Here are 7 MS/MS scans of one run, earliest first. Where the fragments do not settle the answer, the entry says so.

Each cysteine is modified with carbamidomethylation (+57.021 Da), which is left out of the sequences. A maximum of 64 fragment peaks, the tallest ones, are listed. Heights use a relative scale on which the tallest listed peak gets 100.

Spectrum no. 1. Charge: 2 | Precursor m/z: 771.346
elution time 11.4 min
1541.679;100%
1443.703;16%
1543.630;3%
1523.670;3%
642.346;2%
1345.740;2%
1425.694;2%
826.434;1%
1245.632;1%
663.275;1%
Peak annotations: 642.346 (y6), 826.434 (y8), 1541.679 (p)
Call: KRS(ph)PS(ph)PSPTPEAK (50%) / another sequence or form (50%)
Neutral mass: 1540.677 Da

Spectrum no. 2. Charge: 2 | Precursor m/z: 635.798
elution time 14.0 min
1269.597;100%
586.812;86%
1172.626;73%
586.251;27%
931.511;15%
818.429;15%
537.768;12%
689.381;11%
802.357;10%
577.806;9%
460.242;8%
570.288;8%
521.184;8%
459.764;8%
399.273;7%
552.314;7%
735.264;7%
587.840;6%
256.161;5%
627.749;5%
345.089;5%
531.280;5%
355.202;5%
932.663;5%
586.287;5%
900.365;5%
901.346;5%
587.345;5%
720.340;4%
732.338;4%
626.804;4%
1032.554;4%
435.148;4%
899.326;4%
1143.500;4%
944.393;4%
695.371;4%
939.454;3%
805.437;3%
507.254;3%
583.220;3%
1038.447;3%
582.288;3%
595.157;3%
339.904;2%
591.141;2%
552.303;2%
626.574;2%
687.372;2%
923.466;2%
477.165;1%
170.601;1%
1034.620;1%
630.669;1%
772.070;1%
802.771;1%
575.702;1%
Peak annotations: 460.242 (y4), 689.381 (y6), 818.429 (y7), 931.511 (y8), 1032.554 (y9), 552.303 (y10++), 355.202 (b4-H3PO4), 586.812 (p-H3PO4++), 626.804 (p-H2O++)
Call: S(ph)ATLETKPESK (99%)
Mods: phosphorylation on S1; Theoretical neutral mass: 1269.5854 Da; Protein: Interferon gamma receptor 1 (IFNGR1, P15260); Protein's organism: Homo sapiens; Neutral mass: 1269.581 Da

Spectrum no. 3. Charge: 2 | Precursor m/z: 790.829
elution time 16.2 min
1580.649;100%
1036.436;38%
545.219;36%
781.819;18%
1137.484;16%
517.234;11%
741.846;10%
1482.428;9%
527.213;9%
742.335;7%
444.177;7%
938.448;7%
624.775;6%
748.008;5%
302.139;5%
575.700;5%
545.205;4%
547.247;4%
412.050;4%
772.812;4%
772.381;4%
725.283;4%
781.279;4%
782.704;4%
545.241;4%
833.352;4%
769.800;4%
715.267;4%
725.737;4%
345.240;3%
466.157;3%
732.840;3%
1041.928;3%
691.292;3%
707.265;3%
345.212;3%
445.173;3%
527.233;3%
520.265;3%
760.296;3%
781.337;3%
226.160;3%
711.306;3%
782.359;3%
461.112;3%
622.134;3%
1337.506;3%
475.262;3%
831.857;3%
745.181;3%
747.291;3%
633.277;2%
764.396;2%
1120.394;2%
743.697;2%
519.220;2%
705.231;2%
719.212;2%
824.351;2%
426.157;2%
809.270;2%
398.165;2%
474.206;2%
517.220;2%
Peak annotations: 345.212 (y3), 772.381 (y7), 1036.436 (y9), 1137.484 (y10), 633.277 (y12++), 444.177 (b5), 545.219 (b6), 809.270 (b8), 1337.506 (b13), 938.448 (y9-H3PO4), 520.265 (y10-H3PO4++), 426.157 (b5-H2O), 527.213 (b6-H2O), 711.306 (b8-H3PO4), 781.279 (a8), 741.846 (p-H3PO4++), 781.819 (p-H2O++), 1580.649 (p)
Call: AEDGATPS(ph)PSNETPK (90%)
Mods: phosphorylation on S8; Theoretical neutral mass: 1579.6403 Da; Protein: Myristoylated alanine-rich C-kinase substrate (MARCKS, P29966); Protein's organism: Homo sapiens; Neutral mass: 1579.643 Da

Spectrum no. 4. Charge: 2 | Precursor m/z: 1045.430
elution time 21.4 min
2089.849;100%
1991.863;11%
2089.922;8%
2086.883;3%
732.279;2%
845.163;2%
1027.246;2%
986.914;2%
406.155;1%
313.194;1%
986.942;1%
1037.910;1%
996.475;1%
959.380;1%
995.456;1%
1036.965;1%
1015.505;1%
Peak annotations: 2089.849 (p)
Call: KDSNELSDS(ph)AGEEDSADLK (15%) / KDSNELSDSAGEEDS(ph)ADLK (15%) / KDSNELS(ph)DSAGEEDSADLK (15%) / KDS(ph)NELSDSAGEEDSADLK (10%) / another sequence or form (45%)
Too few site-determining ions to place the modification firmly.
Neutral mass: 2088.845 Da

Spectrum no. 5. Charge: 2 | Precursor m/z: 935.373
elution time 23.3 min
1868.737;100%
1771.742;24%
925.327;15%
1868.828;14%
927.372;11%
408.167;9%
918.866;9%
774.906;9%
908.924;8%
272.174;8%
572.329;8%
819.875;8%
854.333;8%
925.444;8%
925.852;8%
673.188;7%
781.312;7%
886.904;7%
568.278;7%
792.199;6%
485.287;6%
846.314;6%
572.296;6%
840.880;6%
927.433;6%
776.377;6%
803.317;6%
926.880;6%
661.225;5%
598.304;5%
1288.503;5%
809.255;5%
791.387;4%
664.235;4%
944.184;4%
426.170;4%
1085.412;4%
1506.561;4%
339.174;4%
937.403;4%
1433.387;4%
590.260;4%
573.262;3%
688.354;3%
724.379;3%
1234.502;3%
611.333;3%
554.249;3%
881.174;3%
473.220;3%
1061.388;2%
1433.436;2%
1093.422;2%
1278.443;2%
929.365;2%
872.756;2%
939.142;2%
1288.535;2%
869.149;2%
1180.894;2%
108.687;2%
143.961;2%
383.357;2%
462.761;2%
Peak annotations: 272.174 (y2), 485.287 (y5), 1085.412 (y11), 1506.561 (y15), 1234.502 (y13-H3PO4), 854.333 (b8-H3PO4)
Call: YSISSSCS(ph)SSGDSGGVPR (25%) / YSISSSCSSS(ph)GDSGGVPR (25%) / YSISSSCSSSGDS(ph)GGVPR (20%) / YSISSSCSS(ph)SGDSGGVPR (15%) / another sequence or form (15%)
Too few site-determining ions to place the modification firmly.
Protein: Adenylate cyclase type 9 (ADCY9, O60503); Protein's organism: Homo sapiens; Neutral mass: 1868.731 Da

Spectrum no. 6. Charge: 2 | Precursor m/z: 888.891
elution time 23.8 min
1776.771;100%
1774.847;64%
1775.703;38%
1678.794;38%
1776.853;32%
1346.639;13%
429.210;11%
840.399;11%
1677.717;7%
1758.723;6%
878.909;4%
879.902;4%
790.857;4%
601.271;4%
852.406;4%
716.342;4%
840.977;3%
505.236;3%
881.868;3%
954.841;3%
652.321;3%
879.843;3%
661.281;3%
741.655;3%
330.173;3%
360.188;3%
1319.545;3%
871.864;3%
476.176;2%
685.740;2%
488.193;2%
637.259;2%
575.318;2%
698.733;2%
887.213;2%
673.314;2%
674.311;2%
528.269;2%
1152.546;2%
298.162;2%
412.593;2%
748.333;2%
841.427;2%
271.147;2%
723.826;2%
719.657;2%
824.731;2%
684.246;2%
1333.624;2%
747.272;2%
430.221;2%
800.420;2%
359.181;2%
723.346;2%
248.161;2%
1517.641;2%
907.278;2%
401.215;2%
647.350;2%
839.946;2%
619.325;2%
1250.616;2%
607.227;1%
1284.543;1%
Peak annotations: 505.236 (y5), 1152.546 (y11), 1319.545 (y12), 1677.717 (y15), 359.181 (b3), 607.227 (b5-H2O)
Call: VMQVS(ph)PDGQHLASGDR (90%)
Mods: phosphorylation on S5; Theoretical neutral mass: 1775.7662 Da; Protein: WD repeat-containing protein 62 (WDR62, O43379); Protein's organism: Homo sapiens; Neutral mass: 1775.767 Da

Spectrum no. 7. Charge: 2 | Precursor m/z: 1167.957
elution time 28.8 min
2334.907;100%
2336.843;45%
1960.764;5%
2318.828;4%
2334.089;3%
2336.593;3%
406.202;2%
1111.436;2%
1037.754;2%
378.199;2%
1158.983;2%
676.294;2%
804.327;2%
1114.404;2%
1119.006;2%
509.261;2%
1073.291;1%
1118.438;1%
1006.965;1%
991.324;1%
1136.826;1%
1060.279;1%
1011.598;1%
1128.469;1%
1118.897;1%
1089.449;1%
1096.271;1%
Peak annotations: 378.199 (y4), 1960.764 (y17), 2334.907 (p)
Call: TSDAPY(ph)DSADDWSEHISSSGK (15%) / TSDAPYDSADDWSEHIS(ph)SSGK (15%) / TSDAPYDSADDWS(ph)EHISSSGK (15%) / TSDAPYDS(ph)ADDWSEHISSSGK (10%) / another sequence or form (45%)
Too few site-determining ions to place the modification firmly.
Neutral mass: 2333.899 Da

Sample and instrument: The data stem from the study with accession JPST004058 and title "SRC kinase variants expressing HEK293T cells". Sample source (organism): Homo sapiens. Cleaved with trypsin.